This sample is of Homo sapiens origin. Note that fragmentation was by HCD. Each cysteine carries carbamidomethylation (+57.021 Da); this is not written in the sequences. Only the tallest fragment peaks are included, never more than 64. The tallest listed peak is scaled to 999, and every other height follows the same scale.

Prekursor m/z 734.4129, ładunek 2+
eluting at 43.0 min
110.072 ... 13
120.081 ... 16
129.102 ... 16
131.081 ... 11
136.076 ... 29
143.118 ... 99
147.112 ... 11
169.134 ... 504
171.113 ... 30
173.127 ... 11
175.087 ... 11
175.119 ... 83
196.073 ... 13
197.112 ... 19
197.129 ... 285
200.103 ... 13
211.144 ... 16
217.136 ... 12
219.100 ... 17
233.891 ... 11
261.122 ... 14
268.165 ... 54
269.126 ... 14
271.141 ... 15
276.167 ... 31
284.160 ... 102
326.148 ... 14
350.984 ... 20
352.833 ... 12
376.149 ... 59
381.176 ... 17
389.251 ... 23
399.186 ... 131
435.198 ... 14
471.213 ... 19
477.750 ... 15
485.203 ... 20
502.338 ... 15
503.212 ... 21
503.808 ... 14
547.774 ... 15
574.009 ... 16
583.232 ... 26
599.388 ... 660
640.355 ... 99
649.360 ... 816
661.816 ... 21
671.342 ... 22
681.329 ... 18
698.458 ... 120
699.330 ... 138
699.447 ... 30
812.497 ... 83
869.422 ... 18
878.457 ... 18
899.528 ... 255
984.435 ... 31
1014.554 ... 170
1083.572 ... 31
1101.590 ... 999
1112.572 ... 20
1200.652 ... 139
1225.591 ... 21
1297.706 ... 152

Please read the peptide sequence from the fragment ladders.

The precursor ion at m/z 734.4129 carries charge 2+, so its neutral mass is 1466.811 Da.

Start at 19.018 (water plus a proton) and follow the y series from the C-terminus:
y1 175.119: +156.101 = R
y2 276.167: +101.048 = T
y3 389.251: +113.084 = L/I
y4 502.338: +113.087 = L/I
y5 599.388: +97.050 = P
y6 698.458: +99.070 = V
y7 812.497: +114.039 = N
y8 899.528: +87.031 = S
y9 1014.554: +115.026 = D
y10 1101.590: +87.036 = S
y11 1200.652: +99.062 = V
y12 1297.706: +97.054 = P
From the end of the y ladder to the whole peptide (MH+): 170.11 = a gap that may be A + V, or G + L/I (this step gives no order)

b ions in order from the N-terminus, measured from a proton (1.007):
b2 171.113: +170.106 = a gap that may be A + V, or G + L/I (this step gives no order)
b3 268.165: +97.052 = P

These steps get as far as <170.106>PVSDSNVPLLTR, leaving the gaps open. L stands for leucine or isoleucine, which have the same mass.

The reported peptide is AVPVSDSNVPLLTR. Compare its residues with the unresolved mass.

AV weighs 170.106, for the gap of 170.106.
Its calculated mass is 1466.809 Da, and the precursor gives 1466.811.

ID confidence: 99%
Annotated peaks: 143.12 = a2 | 169.13 = int. VP-28 | 171.11 = b2 | 175.12 = y1 | 197.13 = int. VP | 211.14 = int. PL | 268.17 = b3 | 276.17 = y2 | 284.16 = int. PVS | 389.25 = y3 | 399.19 = int. PVSD | 502.34 = y4 | 599.39 = y5 | 640.36 = y12-18^2 | 649.36 = y12^2 | 698.46 = y6 | 812.50 = y7 | 899.53 = y8 | 1014.55 = y9 | 1083.57 = y10-18 | 1101.59 = y10 | 1200.65 = y11 | 1297.71 = y12